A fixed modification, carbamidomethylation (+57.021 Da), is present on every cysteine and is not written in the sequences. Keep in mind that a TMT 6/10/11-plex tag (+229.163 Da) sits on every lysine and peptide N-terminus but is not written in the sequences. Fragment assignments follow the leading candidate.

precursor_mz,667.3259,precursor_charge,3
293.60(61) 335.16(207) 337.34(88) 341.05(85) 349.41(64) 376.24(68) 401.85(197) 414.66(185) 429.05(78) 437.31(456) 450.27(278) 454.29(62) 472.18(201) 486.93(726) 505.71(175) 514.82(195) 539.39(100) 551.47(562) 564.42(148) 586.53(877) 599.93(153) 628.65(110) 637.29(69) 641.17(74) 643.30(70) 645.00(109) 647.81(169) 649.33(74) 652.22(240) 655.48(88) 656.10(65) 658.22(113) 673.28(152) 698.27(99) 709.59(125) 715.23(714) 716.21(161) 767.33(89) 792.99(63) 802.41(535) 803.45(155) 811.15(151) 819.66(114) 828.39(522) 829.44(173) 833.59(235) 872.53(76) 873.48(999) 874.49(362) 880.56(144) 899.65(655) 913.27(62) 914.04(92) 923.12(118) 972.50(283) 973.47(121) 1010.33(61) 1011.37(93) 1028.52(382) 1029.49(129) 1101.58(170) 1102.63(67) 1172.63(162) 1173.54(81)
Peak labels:
y2: 335.16
y3: 472.18
y4++: 293.60
y5: 715.23
y6: 828.39
y6++: 414.66
y7++: 450.27
y8: 1028.52
y8++: 514.82
y9++: 564.42
y10++: 599.93
y13++: 792.99
b3: 673.28
b4: 802.41
b5: 873.48
b6: 972.50
b6++: 486.93
b7: 1101.58
b7++: 551.47
b8: 1172.63
b8++: 586.53
b9++: 643.30
b12++: 833.59
y3-H2O: 454.29
y5-NH3: 698.27
b5++ or y11-H2O+++: 437.31
y11-H2O++ or b3-H2O: 655.48
y5 M+1: 716.21
b4 M+1: 803.45
y6 M+1: 829.44
b5 M+1: 874.49
b6 M+1: 973.47
y8 M+1: 1029.49
b7 M+1: 1102.63
b8 M+1: 1173.54
Candidate: WAWEAVEALENHCR (prob. 99%)
Formula: C86[13C]4H131N24[15N]O25S; Calculated monoisotopic mass: 1998.9573 Da; Precursor mass error: -0.7 ppm; Bond coverage: 11 of 13; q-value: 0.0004; Protein: Mannosyl-oligosaccharide 1,2-alpha-mannosidase IA (MAN1A1, P33908); Protein's organism: Homo sapiens

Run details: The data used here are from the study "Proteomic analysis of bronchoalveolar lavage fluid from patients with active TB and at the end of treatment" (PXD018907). Organism(s): Homo sapiens. The protease used was trypsin. The mass spectrometer used was Orbitrap Fusion Lumos, with CID as the fragmentation method. MS2 resolution: low (0.5 m/z tolerance).